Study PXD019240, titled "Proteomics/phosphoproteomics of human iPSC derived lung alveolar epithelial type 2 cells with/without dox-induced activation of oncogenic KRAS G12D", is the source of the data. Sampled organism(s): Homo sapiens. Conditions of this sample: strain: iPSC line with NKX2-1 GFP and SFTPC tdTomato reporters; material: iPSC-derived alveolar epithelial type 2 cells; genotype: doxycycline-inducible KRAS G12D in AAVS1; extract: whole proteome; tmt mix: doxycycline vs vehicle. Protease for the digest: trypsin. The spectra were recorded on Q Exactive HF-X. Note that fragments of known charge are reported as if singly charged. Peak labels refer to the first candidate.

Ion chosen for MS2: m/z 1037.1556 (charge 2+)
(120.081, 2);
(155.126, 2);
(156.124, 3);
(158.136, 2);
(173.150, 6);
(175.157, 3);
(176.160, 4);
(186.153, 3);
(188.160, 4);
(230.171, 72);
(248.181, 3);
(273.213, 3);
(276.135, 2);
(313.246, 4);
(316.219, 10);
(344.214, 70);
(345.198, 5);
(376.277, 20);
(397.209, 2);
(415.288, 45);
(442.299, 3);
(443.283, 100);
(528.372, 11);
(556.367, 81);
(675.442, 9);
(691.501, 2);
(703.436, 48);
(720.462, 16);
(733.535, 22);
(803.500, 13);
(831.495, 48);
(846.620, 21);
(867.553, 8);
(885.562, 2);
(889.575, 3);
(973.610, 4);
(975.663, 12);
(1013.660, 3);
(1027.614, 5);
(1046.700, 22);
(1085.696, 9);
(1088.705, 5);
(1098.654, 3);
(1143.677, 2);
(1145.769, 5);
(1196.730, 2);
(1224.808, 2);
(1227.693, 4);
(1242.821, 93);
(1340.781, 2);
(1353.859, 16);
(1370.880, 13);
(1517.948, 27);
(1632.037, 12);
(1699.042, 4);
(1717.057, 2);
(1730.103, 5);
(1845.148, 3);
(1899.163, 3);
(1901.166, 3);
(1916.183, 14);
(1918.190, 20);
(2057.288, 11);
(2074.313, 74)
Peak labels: y1 at 376.277; y2 at 733.535; y3 at 846.620; y4 at 975.663; y5 at 1046.700; y6 at 1145.769; y7 at 1242.821; y8 at 1370.880; y9 at 1517.948; y11 at 1730.103; b1 at 344.214; b2 at 443.283; b3 at 556.367; b4 at 703.436; b5 at 831.495; b7 at 1027.614; b8 at 1098.654; b9 at 1227.693; b10 at 1340.781; y7-H2O at 1224.808; y8-NH3 at 1353.859; a1 at 316.219; a2 at 415.288; a3 at 528.372; a4 at 675.442; a5 at 803.500; internal FQ at 276.135; internal PVAE at 397.209; internal PVAELK[TMT6plex] at 867.553; imm F at 120.081; tag ion at 230.171
Leading candidate: [TMT6plex]-NVIFQPVAELK[TMT6plex]K[TMT6plex]
Posterior probability: 99%
PTMs: a TMT 6/10/11-plex tag on the N-terminus, a TMT 6/10/11-plex tag on K11 and a TMT 6/10/11-plex tag on K12 | Theoretical neutral mass: 2072.2966 Da | Mass error: +0.0 ppm | Share of listed intensity explained: 77% | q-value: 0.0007 | Species: Homo sapiens | Measured neutral mass: 2072.297 Da | Stretches of unproven order: none